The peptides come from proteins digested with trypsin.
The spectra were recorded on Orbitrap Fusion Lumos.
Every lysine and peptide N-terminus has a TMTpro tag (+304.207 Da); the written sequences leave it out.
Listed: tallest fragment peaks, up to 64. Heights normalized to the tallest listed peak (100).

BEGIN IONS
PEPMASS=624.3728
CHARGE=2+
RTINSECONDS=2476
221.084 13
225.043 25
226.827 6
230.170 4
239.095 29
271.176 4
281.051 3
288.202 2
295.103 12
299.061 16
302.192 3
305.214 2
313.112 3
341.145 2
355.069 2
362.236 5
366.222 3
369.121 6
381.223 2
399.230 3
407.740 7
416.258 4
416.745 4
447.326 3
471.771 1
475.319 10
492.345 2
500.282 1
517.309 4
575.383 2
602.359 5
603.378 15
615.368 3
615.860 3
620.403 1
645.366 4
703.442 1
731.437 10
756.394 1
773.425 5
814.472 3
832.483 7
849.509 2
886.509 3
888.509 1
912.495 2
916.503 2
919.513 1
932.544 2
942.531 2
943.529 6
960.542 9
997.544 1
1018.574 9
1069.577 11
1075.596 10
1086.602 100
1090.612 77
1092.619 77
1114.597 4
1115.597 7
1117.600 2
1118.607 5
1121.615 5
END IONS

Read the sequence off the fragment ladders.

The neutral mass of the precursor (m/z 624.3728, 2+) is 1246.731 Da.

y series (read from the C-terminus; start 19.018, water plus a proton):
y2 288.202: +269.184 = a mass that would fit L/I + R
y3 416.258: +128.056 = Q
y4 517.309: +101.051 = T
y5 645.366: +128.057 = Q
y6 773.425: +128.059 = Q
y7 886.509: +113.084 = L/I
Remainder from the last y ion to MH+: 361.23 = G with the terminal +304.21

The b series goes from the N-terminus, and its starting value is a proton (1.007):
b1 362.236: +361.229 = G with the terminal +304.21
b2 475.319: +113.083 = L/I
b3 603.378: +128.059 = Q
b4 731.437: +128.059 = Q
b5 832.483: +101.046 = T
b6 960.542: +128.059 = Q
Subtract the last b ion from the whole peptide (MH+, less water): 269.19 = a mass that would fit L/I + R

Sequence with mass gaps: GLQQTQ[269.184]. Each L may be isoleucine.

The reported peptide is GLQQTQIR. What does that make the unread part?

- IR: calculated 269.185, observed 269.184
The whole peptide comes to 1246.732 Da, against 1246.731 measured.

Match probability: 99%
Ions assigned: 603.38 -> b3; 731.44 -> b4; 475.32 -> b2; 960.54 -> b6; 832.48 -> b5; 362.24 -> b1; 773.43 -> y6; 416.26 -> y3; 645.37 -> y5; 271.18 -> y2-NH3; 517.31 -> y4; 615.86 -> prec-NH3(2+); 814.47 -> b5-H2O; 886.51 -> y7; 615.37 -> prec-H2O(2+); 447.33 -> a2; 399.23 -> y3-NH3; 305.21 -> intact tag; 288.20 -> y2; 575.38 -> a3; 932.54 -> a6; 942.53 -> b6-H2O; 703.44 -> a4; 500.28 -> y4-NH3; 756.39 -> y6-NH3